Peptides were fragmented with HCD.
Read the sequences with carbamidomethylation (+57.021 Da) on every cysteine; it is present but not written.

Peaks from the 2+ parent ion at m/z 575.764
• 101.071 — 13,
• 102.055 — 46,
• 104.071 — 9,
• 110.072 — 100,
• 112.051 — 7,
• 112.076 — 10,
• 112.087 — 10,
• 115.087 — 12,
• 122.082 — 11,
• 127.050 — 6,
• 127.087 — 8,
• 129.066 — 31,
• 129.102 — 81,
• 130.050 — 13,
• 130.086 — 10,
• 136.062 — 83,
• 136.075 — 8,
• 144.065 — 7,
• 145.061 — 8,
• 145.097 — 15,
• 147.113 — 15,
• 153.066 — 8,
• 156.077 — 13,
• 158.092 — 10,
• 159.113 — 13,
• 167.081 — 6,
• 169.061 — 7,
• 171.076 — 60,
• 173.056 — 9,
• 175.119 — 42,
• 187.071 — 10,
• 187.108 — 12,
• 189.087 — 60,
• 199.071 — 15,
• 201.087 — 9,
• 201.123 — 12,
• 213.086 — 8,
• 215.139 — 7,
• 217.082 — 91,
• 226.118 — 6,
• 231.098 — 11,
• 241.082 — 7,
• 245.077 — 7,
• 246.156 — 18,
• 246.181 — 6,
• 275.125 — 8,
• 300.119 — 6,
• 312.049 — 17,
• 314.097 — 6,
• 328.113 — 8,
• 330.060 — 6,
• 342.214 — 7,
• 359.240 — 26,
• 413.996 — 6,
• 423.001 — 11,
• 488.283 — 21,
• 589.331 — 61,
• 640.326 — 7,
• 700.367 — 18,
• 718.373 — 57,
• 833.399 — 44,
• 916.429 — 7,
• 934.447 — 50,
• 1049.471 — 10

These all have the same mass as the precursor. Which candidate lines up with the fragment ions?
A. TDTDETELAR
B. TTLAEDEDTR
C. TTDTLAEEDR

Chosen: A (TDTDETELAR).

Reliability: 0.99
Peak labels:
E immonium: 102.055
R-NH3 immonium: 112.087
y1-NH3: 158.092
y1: 175.119
a2: 189.087
b2-H2O: 199.071
int. ET-H2O: 213.086
b2: 217.082
int. ET: 231.098
int. DE: 245.077
y2: 246.156
b3-H2O: 300.119
y3-NH3: 342.214
y3: 359.240
y4: 488.283
y5: 589.331
y6-H2O: 700.367
y6: 718.373
y7: 833.399
y8-H2O: 916.429
y8: 934.447
y9: 1049.471